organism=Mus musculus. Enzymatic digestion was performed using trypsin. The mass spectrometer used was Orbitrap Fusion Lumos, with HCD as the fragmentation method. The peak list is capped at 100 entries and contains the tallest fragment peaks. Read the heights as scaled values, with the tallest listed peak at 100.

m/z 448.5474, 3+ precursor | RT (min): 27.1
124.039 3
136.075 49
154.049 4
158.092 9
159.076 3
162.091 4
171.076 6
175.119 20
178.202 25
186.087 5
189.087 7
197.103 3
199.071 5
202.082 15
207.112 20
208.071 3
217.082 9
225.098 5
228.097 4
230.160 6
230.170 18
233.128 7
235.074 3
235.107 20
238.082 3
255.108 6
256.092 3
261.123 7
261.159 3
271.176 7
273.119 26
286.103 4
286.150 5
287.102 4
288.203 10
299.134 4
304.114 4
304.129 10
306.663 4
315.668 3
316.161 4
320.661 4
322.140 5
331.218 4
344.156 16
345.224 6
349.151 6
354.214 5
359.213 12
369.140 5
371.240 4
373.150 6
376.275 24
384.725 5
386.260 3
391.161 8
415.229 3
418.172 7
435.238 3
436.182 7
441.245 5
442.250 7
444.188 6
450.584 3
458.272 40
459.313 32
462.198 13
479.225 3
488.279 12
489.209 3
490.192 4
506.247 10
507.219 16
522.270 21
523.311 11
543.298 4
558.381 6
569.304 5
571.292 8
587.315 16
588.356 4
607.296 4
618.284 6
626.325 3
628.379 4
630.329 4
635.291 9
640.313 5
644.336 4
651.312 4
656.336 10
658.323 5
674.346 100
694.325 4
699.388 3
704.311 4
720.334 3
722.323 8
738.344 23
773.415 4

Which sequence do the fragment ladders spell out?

At charge 3+, a precursor m/z of 448.5474 gives a neutral mass of 1342.620 Da.

y series read C-terminus first; origin at water plus a proton (19.018):
y1 175.119: +156.101 = R
y2 288.203: +113.084 = L/I
y3 435.238: +147.035 = M(+15.99)
y4 522.270: +87.032 = S
y5 651.312: +129.042 = E
y6 738.344: +87.032 = S
Remaining mass between the last y ion and MH+: 605.28 = a gap (residues unknown)

From a start of one proton (1.007), the b ions read from the N-terminal end:
b2 235.107: +234.100 = a mass that would fit A + Y, or F + S, or H + P
b3 322.140: +87.033 = S
b4 436.182: +114.042 = N
b5 507.219: +71.037 = A

Across the two ladders, b 507.219 to the complement of y 738.344: 99.07 = V

Result: <234.100>SNAVSESM[Oxidation]LR, incomplete where a mass is shown. Any L could be I.

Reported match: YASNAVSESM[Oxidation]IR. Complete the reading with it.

Gap 234.100 -> YA (234.100)
Calculated mass 1342.619 Da; observed 1342.620 Da.

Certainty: very high, 99%
Labelled peaks:
136.075 → immonium Y
158.092 → y_1-NH3
175.119 → y_1
207.112 → a_2
235.107 → b_2
255.108 → int(ASN-H2O)
271.176 → y_2-NH3
273.119 → int(ASN)
286.103 → int(SES-H2O)
288.203 → y_2
304.114 → int(SES)
304.129 → b_3-H2O
322.140 → b_3
344.156 → int(ASNA)
371.240 → y_3-CH4SO
418.172 → b_4-H2O
435.238 → y_3
436.182 → b_4
458.272 → y_4-CH4SO
479.225 → a_5
489.209 → b_5-H2O
490.192 → b_5-NH3
507.219 → b_5
522.270 → y_4
587.315 → y_5-CH4SO
651.312 → y_5
674.346 → y_6-CH4SO
720.334 → y_6-H2O
738.344 → y_6
773.415 → y_7-CH4SO